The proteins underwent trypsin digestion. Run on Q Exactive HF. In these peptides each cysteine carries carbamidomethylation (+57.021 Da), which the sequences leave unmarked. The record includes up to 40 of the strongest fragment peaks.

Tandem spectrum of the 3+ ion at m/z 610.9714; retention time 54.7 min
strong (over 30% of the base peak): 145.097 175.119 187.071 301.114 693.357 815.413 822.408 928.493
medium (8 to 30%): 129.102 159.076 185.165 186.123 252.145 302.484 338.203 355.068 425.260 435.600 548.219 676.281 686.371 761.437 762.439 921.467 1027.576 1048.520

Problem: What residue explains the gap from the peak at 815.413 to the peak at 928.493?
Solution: With a residue mass of 113.084, leucine or isoleucine (L/I) matches the gap of 113.080.

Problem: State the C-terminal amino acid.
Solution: Arginine (R).

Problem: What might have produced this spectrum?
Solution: HTDHGQQVIENFLHR
Confidence: 99%

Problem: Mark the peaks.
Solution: 175.119: y1, 425.260: y3, 548.219: b5, 676.281: b6, 686.371: y5, 815.413: y6, 928.493: y7, 1027.576: y8

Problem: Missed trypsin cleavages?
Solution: Count: 0.

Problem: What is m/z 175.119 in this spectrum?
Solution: m/z 175.119 is due to y1, that is, the last residue (R), charge 1+.

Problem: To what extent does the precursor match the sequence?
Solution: The calculated m/z comes out at 610.9713, for an error of +0.1 ppm.

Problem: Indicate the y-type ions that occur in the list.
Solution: y1, y3, y5, y6, y7 and y8.